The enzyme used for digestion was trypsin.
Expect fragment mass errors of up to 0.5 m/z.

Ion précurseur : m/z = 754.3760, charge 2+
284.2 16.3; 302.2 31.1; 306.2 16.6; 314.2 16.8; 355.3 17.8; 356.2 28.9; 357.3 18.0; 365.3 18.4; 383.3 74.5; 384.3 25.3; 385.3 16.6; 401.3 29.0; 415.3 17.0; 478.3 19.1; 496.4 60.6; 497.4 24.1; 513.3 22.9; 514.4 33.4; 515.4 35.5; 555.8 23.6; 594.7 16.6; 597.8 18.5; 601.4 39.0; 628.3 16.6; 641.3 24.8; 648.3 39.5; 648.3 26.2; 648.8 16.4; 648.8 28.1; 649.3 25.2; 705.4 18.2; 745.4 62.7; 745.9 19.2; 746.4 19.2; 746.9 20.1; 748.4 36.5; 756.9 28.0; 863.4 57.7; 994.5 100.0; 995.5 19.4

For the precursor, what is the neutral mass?
Using (m/z − 1.00728) × 2, the mass is 1506.737 Da.

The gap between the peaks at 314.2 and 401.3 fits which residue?
The separation is 87.1, consistent with serine (S) at residue mass 87.0.

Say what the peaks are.
601.4 (y5), 748.4 (y6 +M[+15.9949]), 863.4 (y7 +D), 994.5 (y8 +M), 597.8 (y10 2+ +SI), 648.3 (y11 2+ +T), 314.2 (b3 +LVT), 401.3 (b4 +S), 514.4 (b5 +I), 383.3 (b4-H2O), 496.4 (b5-H2O), 745.4 (precursor-H2O 2+), 384.3 (b4-H2O isotope), 497.4 (b5-H2O isotope), 995.5 (y8 isotope)

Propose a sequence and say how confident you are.
LVTSIMDM[+15.9949]PISRE
Est. probability: 99%
Other possibilities: -

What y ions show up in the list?
y5, y6, y7, y8, y10 and y11.

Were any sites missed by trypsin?
1: after R12.

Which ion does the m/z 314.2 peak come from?
The ion observed at m/z 314.2 is b3. It represents the first 3 residues (LVT), charge 1+.